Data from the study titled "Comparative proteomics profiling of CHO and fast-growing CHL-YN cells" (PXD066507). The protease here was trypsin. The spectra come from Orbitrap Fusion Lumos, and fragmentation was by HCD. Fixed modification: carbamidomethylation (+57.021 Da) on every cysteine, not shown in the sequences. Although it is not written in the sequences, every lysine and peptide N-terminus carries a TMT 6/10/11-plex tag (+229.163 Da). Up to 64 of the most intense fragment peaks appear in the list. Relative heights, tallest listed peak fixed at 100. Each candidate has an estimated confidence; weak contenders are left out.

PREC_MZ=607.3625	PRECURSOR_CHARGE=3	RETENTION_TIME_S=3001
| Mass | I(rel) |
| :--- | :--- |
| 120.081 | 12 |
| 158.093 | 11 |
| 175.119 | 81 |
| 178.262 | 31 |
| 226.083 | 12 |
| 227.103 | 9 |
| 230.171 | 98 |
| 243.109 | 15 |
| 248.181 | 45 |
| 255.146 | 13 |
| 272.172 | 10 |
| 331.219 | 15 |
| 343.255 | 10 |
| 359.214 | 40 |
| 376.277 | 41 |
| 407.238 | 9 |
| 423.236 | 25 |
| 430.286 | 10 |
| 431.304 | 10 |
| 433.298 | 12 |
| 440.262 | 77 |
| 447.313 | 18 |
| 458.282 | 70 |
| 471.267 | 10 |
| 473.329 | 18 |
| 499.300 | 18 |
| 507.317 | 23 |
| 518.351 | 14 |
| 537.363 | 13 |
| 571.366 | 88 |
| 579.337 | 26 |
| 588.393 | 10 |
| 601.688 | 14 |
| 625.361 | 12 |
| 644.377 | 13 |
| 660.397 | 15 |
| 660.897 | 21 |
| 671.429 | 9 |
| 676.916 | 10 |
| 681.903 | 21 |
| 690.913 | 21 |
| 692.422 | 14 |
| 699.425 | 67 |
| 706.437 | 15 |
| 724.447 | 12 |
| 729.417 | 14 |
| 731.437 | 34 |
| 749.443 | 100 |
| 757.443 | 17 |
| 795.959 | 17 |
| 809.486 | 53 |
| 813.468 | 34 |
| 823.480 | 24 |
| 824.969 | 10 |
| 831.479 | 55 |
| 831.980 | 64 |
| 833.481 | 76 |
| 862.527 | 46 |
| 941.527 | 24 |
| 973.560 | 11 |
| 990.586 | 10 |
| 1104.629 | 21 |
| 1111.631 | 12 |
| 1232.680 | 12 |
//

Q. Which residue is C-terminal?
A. The residue is arginine (R).

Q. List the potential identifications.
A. EVLQNQLGIRPPAR (prob. 98%)

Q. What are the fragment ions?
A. y1-NH3+ 158.093, y1+ 175.119, whole tag 230.171, int. QN 243.109, a1+ 331.219, b1+ 359.214, y4-NH3+ 423.236, a2+ 430.286, y4+ 440.262, b2+ 458.282, b3+ 571.366, y5-NH3+ 579.337, prec-NH3+++ 601.688, y11++ 625.361, a4+ 671.429, y12++ 681.903, b10++ 690.913, y6-NH3+ 692.422, b4+ 699.425, y13++ 731.437, y7-NH3+ 749.443, b5+ 813.468, b13++ 823.480, y8-NH3+ 862.527, b6+ 941.527, y9-NH3+ 990.586, y10-NH3+ 1104.629, b8+ 1111.631, y11-NH3+ 1232.680

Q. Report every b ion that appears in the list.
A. b1, b2, b3, b4, b5, b6, b8, b10 and b13.